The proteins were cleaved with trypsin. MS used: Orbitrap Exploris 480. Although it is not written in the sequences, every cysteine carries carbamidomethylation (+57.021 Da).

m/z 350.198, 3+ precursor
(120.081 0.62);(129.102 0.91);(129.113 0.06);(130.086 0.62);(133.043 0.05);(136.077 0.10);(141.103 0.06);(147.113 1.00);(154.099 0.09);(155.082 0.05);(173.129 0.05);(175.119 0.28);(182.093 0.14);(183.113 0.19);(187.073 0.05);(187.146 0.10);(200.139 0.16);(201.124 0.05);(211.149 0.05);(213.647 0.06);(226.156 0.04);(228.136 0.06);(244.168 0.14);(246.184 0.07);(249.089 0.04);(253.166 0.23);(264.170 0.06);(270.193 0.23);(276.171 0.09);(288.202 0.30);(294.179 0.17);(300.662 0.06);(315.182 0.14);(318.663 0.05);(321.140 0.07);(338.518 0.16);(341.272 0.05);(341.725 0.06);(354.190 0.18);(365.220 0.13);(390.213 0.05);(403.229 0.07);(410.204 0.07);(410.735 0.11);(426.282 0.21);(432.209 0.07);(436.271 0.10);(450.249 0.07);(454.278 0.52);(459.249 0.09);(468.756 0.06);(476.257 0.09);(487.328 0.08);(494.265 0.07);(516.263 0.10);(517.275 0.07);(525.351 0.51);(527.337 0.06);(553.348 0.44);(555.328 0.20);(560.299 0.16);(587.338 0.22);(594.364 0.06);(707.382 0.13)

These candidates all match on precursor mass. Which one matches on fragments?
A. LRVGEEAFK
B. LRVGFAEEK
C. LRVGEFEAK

LRVGEEAFK, listed as A. Tally of matched b and y ions: 9 for A, 4 for B and 6 for C.

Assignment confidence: 99%
Peak labels:
y1: 147.113
y1-H2O: 129.102
y1-NH3: 130.086
Imm-F: 120.081
b2: 270.193
b2-NH3: 253.166
b4: 426.282
b5: 555.328
y3(2+): 183.113
y2: 294.179
y3: 365.220
y2-H2O: 276.171
y8-H2O(2+): 459.249
y4-H2O: 476.257
y4: 494.265
b4(2+): 213.647
Imm-R: 129.113
a3: 341.272